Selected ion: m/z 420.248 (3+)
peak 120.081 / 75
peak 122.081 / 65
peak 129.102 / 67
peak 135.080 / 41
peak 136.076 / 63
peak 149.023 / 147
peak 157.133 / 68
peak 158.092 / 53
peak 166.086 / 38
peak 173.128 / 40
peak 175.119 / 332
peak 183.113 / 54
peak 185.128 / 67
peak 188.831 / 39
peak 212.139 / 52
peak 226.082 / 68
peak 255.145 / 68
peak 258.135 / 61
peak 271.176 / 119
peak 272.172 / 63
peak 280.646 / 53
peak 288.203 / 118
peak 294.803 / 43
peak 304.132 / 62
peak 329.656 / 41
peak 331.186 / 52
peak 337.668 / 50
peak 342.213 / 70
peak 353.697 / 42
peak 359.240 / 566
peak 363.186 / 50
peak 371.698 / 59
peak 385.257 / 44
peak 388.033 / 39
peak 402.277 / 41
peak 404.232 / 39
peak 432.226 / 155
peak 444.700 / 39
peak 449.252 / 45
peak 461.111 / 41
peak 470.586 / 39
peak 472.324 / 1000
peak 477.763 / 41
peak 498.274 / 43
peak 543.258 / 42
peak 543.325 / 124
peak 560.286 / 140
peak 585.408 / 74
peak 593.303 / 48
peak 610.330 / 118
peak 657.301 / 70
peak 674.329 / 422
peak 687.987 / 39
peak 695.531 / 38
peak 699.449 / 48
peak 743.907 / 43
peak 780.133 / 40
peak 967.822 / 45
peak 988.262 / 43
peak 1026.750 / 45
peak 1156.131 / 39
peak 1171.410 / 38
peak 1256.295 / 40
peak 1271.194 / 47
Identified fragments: y1 +R = 175.119 | y2 +L = 288.203 | y3 +A = 359.240 | y4 +L = 472.324 | y5 +I = 585.408 | y6 +N = 699.449 | b4 = 432.226 | b5 +Q = 560.286 | b5²⁺ = 280.646 | b6 +N = 674.329 | b6²⁺ = 337.668 | y1-NH3 = 158.092 | y2-NH3 = 271.176 | y3-NH3 = 342.213 | b2-CH4SO = 212.139 | b5-NH3 = 543.258 | b6-CH4SO = 610.330 | b6-NH3 = 657.301 | a4 = 404.232 | int LA-CO = 157.133 | int LA = 185.128 | int M[+15.9949]GV = 304.132
Best match: KM[+15.9949]GVQNILALR
Match probability: 0.99
Modified residues: oxidation on M2
Calculated monoisotopic mass: 1257.7227 Da
Explained intensity: 63%
Backbone bonds with an ion: 7 of 10
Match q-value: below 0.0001
Measured neutral mass: 1257.722 Da

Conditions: Source organism: Chlamydomonas reinhardtii. Sample details: material: soluble secretome of mating gametes; extract: SDS-PAGE gel slice, tryptic digest. Digest: trypsin. Tandem mass spectra were obtained on Orbitrap Fusion.